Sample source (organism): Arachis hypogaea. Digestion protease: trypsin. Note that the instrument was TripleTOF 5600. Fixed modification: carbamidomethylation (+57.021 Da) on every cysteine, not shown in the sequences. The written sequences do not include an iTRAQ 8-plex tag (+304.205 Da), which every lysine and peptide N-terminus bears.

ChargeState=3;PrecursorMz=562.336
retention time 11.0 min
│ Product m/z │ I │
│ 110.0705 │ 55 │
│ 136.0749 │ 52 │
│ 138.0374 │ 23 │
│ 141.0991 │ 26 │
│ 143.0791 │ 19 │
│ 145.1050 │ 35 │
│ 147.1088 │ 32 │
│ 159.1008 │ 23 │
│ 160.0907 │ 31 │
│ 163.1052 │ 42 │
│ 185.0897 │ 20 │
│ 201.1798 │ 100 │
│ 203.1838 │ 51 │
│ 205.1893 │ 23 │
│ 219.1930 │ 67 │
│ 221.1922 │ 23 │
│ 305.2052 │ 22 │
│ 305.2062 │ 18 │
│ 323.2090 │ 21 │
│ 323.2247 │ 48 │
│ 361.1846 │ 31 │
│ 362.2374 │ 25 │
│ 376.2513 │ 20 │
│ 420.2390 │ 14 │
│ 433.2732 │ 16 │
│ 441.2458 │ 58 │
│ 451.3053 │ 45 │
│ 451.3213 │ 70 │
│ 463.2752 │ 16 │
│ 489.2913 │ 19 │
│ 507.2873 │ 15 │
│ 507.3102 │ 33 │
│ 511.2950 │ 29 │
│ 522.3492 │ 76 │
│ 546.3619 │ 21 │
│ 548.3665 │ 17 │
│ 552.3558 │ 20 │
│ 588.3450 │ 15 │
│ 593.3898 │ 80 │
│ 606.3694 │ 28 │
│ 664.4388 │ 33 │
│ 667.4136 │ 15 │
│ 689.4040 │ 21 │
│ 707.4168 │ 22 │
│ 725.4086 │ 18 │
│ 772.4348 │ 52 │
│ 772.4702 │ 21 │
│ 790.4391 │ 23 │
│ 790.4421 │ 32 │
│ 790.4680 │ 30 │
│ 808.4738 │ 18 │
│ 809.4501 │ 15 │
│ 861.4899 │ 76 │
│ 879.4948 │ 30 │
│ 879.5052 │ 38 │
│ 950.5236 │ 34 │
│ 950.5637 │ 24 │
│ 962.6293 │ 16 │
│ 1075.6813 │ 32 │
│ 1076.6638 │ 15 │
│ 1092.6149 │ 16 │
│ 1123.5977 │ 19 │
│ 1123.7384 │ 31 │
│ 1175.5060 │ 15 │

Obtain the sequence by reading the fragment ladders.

For precursor m/z 562.336 and charge 3+: neutral mass 1683.986 Da.

y series, C-terminal end first, starting from the mass of water plus a proton (19.018):
y1 451.3213: +432.3035 = K(+304.21)
y2 522.3492: +71.0279 = A
y3 593.3898: +71.0406 = A
y4 664.4388: +71.0490 = A
Whole peptide (MH+) minus the last y ion: 1020.55 = a gap that this step does not resolve

With a proton (1.007) as the starting point, the b ladder from the N-terminus reads:
b2 507.3102: +506.3029 = a gap that could be A + M, or T + T, after taking off the terminal +304.21
b3 606.3694: +99.0592 = V
b4 707.4168: +101.0474 = T
b5 808.4738: +101.0570 = T
b6 879.5052: +71.0314 = A
b? 1092.6149: +213.1097 = a gap that could be G + R, or N + V
The gap from the last b ion to the whole peptide (MH+, less water) is 574.37, which corresponds to a gap that this step does not resolve

b 879.5052 plus y 664.4388 differs from the neutral mass plus two protons by 142.06 = tentatively A + A

These singly charged ions give only part of the sequence: {506.3029}VTTA{142.06}AAAK.

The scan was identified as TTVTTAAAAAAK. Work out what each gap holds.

The gap of 506.3029 is [+304.2054]-TT, calculated 506.301.
The gap of 142.06 is AA, calculated 142.074.
Total: 1683.998 Da calculated, 1683.986 Da from the precursor.

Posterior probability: 0.99
Fragment ions:
y1+: 451.3213
b2-H2O+: 489.2913
b2+: 507.3102
y2+: 522.3492
y3+: 593.3898
b3+: 606.3694
y4+: 664.4388
b4-H2O+: 689.4040
b4+: 707.4168
b5-H2O+: 790.4680
b5+: 808.4738
b6-H2O+: 861.4899
b6+: 879.5052
b7+: 950.5637
b9+: 1092.6149